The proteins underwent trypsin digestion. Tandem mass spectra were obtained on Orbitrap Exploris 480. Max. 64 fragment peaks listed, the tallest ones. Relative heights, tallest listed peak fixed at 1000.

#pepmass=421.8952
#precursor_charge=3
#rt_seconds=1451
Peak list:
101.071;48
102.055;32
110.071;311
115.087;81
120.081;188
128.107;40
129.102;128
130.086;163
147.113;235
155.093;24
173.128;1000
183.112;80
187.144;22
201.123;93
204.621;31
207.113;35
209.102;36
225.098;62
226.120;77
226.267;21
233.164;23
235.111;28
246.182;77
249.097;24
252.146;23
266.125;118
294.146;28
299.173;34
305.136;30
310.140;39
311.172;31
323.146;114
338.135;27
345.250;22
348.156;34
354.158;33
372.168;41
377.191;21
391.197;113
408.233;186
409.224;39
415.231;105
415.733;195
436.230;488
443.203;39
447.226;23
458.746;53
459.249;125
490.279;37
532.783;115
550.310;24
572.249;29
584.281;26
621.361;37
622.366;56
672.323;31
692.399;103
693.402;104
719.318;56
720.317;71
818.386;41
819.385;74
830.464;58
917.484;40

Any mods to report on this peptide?
Modifications to report: none.

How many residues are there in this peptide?
Length: 11 residues.

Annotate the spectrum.
mz,ion
102.055,imm. E
110.071,imm. H
120.081,imm. F
129.102,y1-H2O
130.086,y1-NH3
147.113,y1
173.128,y3²⁺
183.112,b2-H2O
201.123,b2
209.102,int. HA
225.098,int. SH
246.182,y2
345.250,y3
348.156,int. AFE
354.158,int. FSH-H2O
372.168,int. FSH
415.231,y7²⁺
443.203,int. FSHA
447.226,int. AFEV
458.746,y8²⁺
621.361,y5
692.399,y6

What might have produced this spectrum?
  SLFSHAFEVVK, probability 99%

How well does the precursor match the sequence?
We calculate m/z 421.8959, so the error is -1.7 ppm.

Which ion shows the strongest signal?
The annotation at m/z 173.128 is y3²⁺, which stands for the last 3 residues (VVK), charge 2+.